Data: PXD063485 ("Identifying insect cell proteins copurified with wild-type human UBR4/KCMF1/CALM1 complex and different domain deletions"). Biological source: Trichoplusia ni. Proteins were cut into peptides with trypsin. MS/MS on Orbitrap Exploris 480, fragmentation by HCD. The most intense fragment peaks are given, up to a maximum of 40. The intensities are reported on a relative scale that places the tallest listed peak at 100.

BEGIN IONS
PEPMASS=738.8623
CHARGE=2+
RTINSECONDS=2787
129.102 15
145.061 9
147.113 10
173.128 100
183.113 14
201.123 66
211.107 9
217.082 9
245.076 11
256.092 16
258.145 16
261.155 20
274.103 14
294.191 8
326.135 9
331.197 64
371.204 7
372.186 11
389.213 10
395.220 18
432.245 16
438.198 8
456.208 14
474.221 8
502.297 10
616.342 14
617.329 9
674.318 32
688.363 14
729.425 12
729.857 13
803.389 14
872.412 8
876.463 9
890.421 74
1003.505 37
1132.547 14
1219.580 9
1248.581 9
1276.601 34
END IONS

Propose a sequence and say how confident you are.
- SLGSEISDANATPSK, probability 0.99

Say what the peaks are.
{"y1-H2O": 129.102, "int GS": 145.061, "y1": 147.113, "a2": 173.128, "b2-H2O": 183.113, "b2": 201.123, "int SE": 217.082, "int GSE-H2O": 256.092, "b3": 258.145, "int GSE": 274.103, "y3": 331.197, "y4": 432.245, "b5-H2O": 456.208, "b5": 474.221, "y6": 617.329, "y7": 688.363, "prec-H2O++": 729.857, "y8": 803.389, "y9-H2O": 872.412, "y9": 890.421, "y10": 1003.505, "y11": 1132.547, "y12": 1219.580, "y13": 1276.601}

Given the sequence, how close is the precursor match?
The calculated m/z comes out at 738.8625, for an error of -0.2 ppm.